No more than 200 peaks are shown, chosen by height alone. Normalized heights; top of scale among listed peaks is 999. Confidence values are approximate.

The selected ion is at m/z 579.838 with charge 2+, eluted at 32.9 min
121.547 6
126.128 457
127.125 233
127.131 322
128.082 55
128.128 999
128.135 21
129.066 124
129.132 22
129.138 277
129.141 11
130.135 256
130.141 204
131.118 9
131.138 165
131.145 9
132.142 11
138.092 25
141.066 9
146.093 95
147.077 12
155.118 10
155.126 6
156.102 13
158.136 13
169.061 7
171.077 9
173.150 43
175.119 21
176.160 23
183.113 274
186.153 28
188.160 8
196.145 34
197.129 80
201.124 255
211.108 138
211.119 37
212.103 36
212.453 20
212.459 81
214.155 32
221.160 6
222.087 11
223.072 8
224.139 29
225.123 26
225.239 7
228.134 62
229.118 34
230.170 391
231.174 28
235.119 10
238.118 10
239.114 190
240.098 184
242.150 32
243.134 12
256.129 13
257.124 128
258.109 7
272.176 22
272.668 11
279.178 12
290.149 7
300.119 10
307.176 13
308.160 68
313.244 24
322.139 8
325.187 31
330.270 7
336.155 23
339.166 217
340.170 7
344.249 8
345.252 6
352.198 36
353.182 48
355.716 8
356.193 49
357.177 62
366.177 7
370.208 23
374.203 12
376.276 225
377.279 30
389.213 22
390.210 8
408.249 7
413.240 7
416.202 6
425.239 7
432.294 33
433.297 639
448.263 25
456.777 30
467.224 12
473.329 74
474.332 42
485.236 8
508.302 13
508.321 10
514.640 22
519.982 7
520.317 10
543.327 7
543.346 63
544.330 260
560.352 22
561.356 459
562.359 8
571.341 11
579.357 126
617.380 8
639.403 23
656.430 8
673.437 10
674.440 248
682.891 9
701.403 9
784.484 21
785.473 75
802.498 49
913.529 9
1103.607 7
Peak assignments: 128.128: reporter ion | 433.297: y_2 | 561.356: y_3 | 126.128: reporter ion | 230.170: tag ion | 127.131: reporter ion | 129.138: reporter ion | 544.330: y_3-NH3 | 130.135: reporter ion | 201.124: a_2 | 674.440: y_4 | 127.125: reporter ion | 376.276: y_1 | 339.166: b_3-H2O | 130.141: reporter ion | 131.138: reporter ion | 211.108: b_2-H2O | 257.124: int(QQ) | 785.473: y_5-NH3 | 543.346: y_3-H2O | 228.134: int(VQ) | 357.177: b_3 | 802.498: y_5 | 356.193: int(VQQ) | 229.118: b_2 | 214.155: int(QL-CO) | 242.150: int(QL) | 377.279: y_1 13C | 231.174: tag ion 13C | 370.208: int(QQL) | 129.132: reporter ion | 128.135: reporter ion | 467.224: b_4-H2O | 129.141: reporter ion | 132.142: reporter ion 13C | 131.145: reporter ion | 913.529: y_6-NH3 | 562.359: y_3 13C | 485.236: b_4 | 656.430: y_4-H2O | 340.170: b_3-H2O 13C
Suggested sequence: EVQQLQGK[TMT6plex] [high]
Bonds covered: 6 of 7 | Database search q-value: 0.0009 | Protein match: Ribosome-binding protein 1 (Rrbp1, Q99PL5) | Residues: 975-982 | Organism: Mus musculus | Order not fixed by the main ion series: E1-V2

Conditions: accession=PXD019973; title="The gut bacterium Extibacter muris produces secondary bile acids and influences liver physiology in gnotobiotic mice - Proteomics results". Origin (species): Mus musculus. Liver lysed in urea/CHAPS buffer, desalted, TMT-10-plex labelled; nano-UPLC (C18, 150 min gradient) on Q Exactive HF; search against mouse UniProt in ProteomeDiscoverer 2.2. Sample conditions: material: liver. The protease here was trypsin. Analysis was carried out on Q Exactive HF.